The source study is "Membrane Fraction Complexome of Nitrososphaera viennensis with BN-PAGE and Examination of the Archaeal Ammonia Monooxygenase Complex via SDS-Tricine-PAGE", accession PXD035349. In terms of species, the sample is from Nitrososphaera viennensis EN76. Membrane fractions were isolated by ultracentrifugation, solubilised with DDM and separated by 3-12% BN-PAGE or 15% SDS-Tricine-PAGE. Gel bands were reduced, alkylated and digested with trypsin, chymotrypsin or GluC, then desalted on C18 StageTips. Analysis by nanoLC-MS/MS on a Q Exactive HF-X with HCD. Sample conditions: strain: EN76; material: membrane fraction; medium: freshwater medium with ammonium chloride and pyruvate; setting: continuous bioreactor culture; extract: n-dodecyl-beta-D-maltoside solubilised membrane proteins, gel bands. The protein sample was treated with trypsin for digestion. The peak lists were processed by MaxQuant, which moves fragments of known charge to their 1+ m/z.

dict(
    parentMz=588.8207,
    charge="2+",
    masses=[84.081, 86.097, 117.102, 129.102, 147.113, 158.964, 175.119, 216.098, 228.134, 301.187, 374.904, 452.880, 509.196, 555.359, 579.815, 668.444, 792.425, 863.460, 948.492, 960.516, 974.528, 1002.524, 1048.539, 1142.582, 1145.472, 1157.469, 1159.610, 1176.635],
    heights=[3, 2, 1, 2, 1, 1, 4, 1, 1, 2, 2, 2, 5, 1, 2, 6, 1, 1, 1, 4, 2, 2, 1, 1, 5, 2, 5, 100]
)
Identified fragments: 175.119 -> y1; 555.359 -> y5; 668.444 -> y6; 1048.539 -> y9; 509.196 -> b4; 1002.524 -> b9; 974.528 -> a9; 579.815 -> parent-H2O++; 1176.635 -> parent; 84.081 -> K-NH3 immonium; 86.097 -> L/I immonium
Suggested sequence: KNEDLGPLLR with a sodium ion in place of a proton (+21.982 Da); the site is not settled
Reliability: 40%
Other candidates: n/a
Precursor neutral mass: 1175.627 Da